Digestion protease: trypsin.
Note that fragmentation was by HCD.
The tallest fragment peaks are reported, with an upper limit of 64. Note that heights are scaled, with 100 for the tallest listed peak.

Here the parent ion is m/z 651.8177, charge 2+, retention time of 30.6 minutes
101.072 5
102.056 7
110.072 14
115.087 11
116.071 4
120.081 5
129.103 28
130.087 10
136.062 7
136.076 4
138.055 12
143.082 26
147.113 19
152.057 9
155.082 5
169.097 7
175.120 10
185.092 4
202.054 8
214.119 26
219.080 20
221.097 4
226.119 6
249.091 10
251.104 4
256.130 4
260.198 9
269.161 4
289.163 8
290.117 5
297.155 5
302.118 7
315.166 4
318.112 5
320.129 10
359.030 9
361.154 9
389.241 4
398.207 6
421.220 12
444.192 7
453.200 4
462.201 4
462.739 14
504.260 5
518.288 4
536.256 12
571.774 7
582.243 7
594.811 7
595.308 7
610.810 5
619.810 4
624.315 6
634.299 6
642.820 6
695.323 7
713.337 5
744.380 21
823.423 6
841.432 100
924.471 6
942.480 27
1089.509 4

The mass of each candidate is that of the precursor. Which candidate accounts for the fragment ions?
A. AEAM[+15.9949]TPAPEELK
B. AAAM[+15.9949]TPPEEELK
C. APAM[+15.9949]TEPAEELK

B
Number of matched b and y ions: 4 for A, 13 for B and 5 for C.

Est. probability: 99%
Fragment assignments:
imm(E)	102.056
a2	115.087
y1-H2O	129.103
y1-NH3	130.087
b2	143.082
y1	147.113
b3	214.119
AM[+15.9949] internal	219.080
M[+15.9949]T-CO internal	221.097
M[+15.9949]T internal	249.091
y2	260.198
AAM[+15.9949] internal	290.117
b4-CH4SO	297.155
AM[+15.9949]T-H2O internal	302.118
AM[+15.9949]T internal	320.129
b4	361.154
y3	389.241
b5-CH4SO	398.207
y7 2+	421.220
b5-H2O	444.192
PPEE internal	453.200
b5	462.201
y8-H2O 2+	462.739
y4	518.288
y9-H2O 2+	536.256
y10-H2O 2+	571.774
PPEEE internal	582.243
PPEEEL internal	695.323
y6	744.380
y7-H2O	823.423
y7	841.432
y8-H2O	924.471
y8	942.480
y9	1089.509